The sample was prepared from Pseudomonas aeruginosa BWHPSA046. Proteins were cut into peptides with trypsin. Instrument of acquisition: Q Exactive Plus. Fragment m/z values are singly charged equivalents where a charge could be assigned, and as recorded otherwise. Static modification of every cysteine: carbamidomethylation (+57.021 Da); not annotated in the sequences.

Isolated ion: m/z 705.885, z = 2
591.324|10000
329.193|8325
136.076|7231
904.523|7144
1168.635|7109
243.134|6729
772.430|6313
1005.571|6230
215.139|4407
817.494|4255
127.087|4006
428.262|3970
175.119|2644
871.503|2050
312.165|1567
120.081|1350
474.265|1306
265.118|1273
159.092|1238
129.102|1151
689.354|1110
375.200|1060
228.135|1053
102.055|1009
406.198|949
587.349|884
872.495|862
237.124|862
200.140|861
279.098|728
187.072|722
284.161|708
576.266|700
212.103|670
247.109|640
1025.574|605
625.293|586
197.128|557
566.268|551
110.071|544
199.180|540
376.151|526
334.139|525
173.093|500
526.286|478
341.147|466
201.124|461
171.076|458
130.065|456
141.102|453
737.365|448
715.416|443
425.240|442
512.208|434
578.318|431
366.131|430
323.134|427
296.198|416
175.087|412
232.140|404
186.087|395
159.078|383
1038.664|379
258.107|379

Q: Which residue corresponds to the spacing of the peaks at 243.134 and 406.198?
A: The spacing of 163.064 matches tyrosine (Y), whose residue mass is 163.063.

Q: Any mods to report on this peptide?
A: Modifications to report: none.

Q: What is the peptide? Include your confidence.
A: LEYTSLLYVPGR
Probability correct: 99%
Close rivals: n/a

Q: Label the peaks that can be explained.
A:
175.12 y1
232.14 y2
329.19 y3
428.26 y4
591.32 y5
817.49 y7
904.52 y8
1005.57 y9
1168.64 y10
243.13 b2
406.20 b3
312.17 y3-NH3
576.27 b5-H2O
689.35 b6-H2O
215.14 a2
197.13 internal VP
201.12 internal SL
237.12 internal YT-CO
247.11 internal YT-H2O
265.12 internal YT
102.06 E immonium
136.08 Y immonium

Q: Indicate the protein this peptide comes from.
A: Chaperone protein HtpG (htpG, Q9I3C5), residues 278 to 289.